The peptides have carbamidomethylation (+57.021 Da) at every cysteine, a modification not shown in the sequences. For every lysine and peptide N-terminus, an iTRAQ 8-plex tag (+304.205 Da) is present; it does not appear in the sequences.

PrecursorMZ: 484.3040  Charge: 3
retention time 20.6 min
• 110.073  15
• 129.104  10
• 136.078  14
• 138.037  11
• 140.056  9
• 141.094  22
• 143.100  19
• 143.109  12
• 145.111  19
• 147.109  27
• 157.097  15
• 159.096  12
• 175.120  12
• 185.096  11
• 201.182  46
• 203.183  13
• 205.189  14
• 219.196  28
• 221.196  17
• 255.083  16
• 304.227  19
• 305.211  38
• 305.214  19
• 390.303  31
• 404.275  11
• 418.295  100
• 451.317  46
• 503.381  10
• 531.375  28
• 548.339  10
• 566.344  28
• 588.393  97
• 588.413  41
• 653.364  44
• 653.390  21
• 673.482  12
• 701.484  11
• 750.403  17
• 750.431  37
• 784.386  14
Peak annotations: 451.32: y1 +K, 566.34: y2 +D, 750.43: y4 +PS, 418.30: b1 +L, 531.38: b2 +L, 588.39: b3 +G, 701.48: b4 +I, 548.34: y2-H2O, 390.30: a1, 503.38: a2, 305.21: whole tag
Ranking:
1. LLGIPSDK - 0.99
Modified residues: only the fixed ones | Molecular formula: C52[13C]14H115N15[15N]2O18 | Theoretical neutral mass: 1449.9016 Da | Matched intensity: 44% | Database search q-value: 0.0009 | From protein: Acetoacetyl-coenzyme A thiolase (ACAT, A0A0R4UZT6) | Protein positions: 341-348 | Taxon: Arachis hypogaea | Precursor neutral mass: 1449.890 Da | Residues whose order the peaks leave open: P5-S6

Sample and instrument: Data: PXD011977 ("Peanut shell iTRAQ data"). Taxon: Arachis hypogaea. Experimental condition: run type: fraction series; material: shell; extract: high-pH reversed-phase peptide fraction; itraq channels: mixed treatment conditions. Protease for the digest: trypsin. Measured on TripleTOF 5600.